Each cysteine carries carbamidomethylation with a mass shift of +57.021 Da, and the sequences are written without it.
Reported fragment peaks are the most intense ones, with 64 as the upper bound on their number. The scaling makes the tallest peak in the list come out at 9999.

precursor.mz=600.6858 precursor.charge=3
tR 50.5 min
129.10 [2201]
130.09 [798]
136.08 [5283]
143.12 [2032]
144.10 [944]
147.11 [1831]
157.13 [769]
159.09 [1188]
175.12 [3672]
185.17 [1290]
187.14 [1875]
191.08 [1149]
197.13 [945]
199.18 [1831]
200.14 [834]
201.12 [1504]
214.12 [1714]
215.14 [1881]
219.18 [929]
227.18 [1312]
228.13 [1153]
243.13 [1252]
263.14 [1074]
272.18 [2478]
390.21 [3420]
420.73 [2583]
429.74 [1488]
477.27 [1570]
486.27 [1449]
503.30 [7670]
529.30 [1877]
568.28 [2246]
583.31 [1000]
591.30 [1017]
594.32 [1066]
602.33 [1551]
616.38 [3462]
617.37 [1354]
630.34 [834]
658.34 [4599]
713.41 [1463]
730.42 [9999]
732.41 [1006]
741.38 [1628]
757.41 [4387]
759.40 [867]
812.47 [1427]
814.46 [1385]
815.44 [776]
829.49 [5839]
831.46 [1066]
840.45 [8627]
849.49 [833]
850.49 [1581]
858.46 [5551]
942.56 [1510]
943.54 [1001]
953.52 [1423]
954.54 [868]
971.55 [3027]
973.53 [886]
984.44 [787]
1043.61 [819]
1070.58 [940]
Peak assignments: y1 175.12, y3 390.21, y4 503.30, y5 616.38, y6 730.42, y7 829.49, b5 529.30, b6 658.34, b7 757.41, b8 858.46, b8++ 429.74, b9 971.55, b9++ 486.27, y6-NH3 713.41, y7-NH3 812.47, b8-H2O 840.45, b8-H2O++ 420.73, b9-H2O++ 477.27, int(TI-CO) 187.14, int(TI-H2O) 197.13, int(IL-CO) 199.18, int(NI-CO) 200.14, int(VT) 201.12, int(VN) 214.12, int(TI) 215.14, int(IL) 227.18, int(NI) 228.13
Sequences that fit:
  TK[Dimethyl]GVDEVTIVNILTNR	0.80

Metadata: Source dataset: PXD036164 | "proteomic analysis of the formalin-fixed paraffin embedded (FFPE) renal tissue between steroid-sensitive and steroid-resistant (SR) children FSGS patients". The sample is from Homo sapiens. Digestion of the proteins employed trypsin. Acquired on Q Exactive HF with HCD.